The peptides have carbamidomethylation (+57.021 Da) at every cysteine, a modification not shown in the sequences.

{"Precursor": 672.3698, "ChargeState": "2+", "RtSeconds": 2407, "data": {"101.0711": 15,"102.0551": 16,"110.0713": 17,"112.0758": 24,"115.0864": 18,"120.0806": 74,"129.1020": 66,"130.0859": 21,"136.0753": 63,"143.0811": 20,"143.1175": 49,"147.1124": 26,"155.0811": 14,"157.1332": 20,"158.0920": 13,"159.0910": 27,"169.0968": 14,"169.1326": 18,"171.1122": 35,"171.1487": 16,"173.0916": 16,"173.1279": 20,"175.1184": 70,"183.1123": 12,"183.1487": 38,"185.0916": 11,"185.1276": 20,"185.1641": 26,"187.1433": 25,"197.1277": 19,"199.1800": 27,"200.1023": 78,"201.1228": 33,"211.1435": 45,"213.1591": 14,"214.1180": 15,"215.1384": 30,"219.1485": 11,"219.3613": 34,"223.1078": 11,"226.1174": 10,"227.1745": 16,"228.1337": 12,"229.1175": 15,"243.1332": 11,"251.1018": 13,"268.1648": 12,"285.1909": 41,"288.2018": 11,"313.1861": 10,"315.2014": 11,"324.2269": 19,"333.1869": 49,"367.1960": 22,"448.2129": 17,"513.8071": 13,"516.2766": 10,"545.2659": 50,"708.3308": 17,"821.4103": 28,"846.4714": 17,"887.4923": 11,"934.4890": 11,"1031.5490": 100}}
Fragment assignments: 1031.5490 (y9+), 200.1023 (b3+), 175.1184 (y1+), 136.0753 (Imm-Y), 545.2659 (y5+), 333.1869 (y3+), 285.1909 (a4+), 821.4103 (y7+), 143.0811 (b2+), 324.2269 (int LPL), 115.0864 (a2+), 448.2129 (y4+), 708.3308 (y6+), 158.0920 (y1-NH3+), 268.1648 (int GLP), 934.4890 (y8+), 516.2766 (y9++), 313.1861 (b4+)
Peptide candidates:
#1 AAGLPLLYPDSAR (prob. 99%)
Elemental formula: C61H98N16O18; Calculated mass: 1342.7245 Da; Backbone bonds with an ion: 10 of 12; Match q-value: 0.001; Neutral mass: 1342.725 Da; Order not fixed by the main ion series: S11-A12

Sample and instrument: The sample: organism: Homo sapiens; material: ancient dental calculus; protein fraction: insoluble (GuHCl). Proteins were cut into peptides with trypsin.